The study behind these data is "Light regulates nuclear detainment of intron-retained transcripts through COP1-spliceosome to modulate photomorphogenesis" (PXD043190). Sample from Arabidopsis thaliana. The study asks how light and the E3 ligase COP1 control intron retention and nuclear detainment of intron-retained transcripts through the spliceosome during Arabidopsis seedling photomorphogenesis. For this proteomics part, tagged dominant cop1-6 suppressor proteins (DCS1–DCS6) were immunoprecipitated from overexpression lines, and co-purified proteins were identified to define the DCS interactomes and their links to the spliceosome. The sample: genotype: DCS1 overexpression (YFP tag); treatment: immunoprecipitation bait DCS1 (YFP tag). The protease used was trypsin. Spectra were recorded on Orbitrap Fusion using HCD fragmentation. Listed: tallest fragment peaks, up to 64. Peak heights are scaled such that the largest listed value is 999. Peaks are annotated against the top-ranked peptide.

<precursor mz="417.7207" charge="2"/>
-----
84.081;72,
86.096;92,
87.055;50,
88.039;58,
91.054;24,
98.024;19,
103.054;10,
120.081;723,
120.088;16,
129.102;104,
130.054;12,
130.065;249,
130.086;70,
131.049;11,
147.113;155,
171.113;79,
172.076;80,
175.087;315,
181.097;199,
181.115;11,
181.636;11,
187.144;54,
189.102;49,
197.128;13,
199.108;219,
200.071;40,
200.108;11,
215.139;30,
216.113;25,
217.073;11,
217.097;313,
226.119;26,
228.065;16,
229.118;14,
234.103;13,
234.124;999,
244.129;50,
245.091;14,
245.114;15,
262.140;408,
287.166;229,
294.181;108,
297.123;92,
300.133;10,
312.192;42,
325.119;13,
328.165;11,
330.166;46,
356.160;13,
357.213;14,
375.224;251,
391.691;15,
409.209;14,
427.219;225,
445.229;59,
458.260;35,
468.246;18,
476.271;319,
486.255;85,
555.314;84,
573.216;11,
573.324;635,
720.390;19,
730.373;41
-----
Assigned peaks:
147.113 → y1
262.140 → y2
375.224 → y3
476.271 → y4
573.324 → y5
287.166 → y5++
720.390 → y6
129.102 → y1-H2O
130.086 → y1-NH3
244.129 → y2-H2O
245.114 → y2-NH3
357.213 → y3-H2O
458.260 → y4-H2O
555.314 → y5-H2O
245.091 → b2-NH3
87.055 → a1
234.124 → a2
409.209 → prec-NH3++
171.113 → int(PT-CO)
181.097 → int(PT-H2O)
187.144 → int(TI-CO)
197.128 → int(TI-H2O)
199.108 → int(PT)
215.139 → int(TI)
229.118 → int(ID)
294.181 → int(PTI-H2O)
312.192 → int(PTI)
330.166 → int(TID)
427.219 → int(PTID)
84.081 → imm. K-NH3
86.096 → imm. L/I
88.039 → imm. D
120.081 → imm. F
Top hit: NFPTIDK [99%]
Modified residues: none; Formula: C38H59N9O12; Precursor mass error: -1.8 ppm; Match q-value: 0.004; Taxon: Arabidopsis thaliana; Neutral mass: 833.427 Da; Cleavage: one end was not made by the enzyme; Stretches of unproven order: none